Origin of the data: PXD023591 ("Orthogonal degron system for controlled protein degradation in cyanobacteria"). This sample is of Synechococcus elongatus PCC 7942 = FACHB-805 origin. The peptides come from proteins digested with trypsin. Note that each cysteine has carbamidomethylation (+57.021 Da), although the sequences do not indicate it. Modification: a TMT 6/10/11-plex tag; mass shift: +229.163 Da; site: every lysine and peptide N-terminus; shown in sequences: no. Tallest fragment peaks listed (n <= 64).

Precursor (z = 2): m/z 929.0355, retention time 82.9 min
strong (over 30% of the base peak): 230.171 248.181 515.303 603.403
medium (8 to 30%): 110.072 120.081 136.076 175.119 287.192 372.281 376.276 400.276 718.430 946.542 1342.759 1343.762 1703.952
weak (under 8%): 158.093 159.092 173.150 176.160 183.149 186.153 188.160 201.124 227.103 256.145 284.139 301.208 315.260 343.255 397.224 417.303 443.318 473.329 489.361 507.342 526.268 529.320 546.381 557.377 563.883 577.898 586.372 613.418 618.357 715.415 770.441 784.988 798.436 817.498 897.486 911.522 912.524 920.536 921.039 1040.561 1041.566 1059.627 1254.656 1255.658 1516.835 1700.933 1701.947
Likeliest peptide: GLDPWIEVDGGLK (99%)
Precursor mass error: +6.2 ppm
Matched intensity: 60%
Bond coverage: 11 of 12
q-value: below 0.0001
Residues the ladder does not order: P4-W5
Fragment annotation:
- 159.092: imm(W)
- 230.171: tag ion
- 256.145: internal PW-CO
- 284.139: internal PW
- 287.192: b(1)
- 372.281: a(2)
- 376.276: y(1)
- 397.224: internal PWI
- 400.276: b(2)
- 489.361: y(2)
- 515.303: b(3)
- 526.268: internal PWIE
- 546.381: y(3)
- 586.372: y(4)-NH3
- 603.403: y(4)
- 718.430: y(5)
- 770.441: a(5)
- 798.436: b(5)
- 817.498: y(6)
- 911.522: b(6)
- 912.524: b(6) isotope
- 946.542: y(7)
- 1040.561: b(7)
- 1059.627: y(8)
- 1254.656: b(9)
- 1255.658: b(9) isotope
- 1342.759: y(10)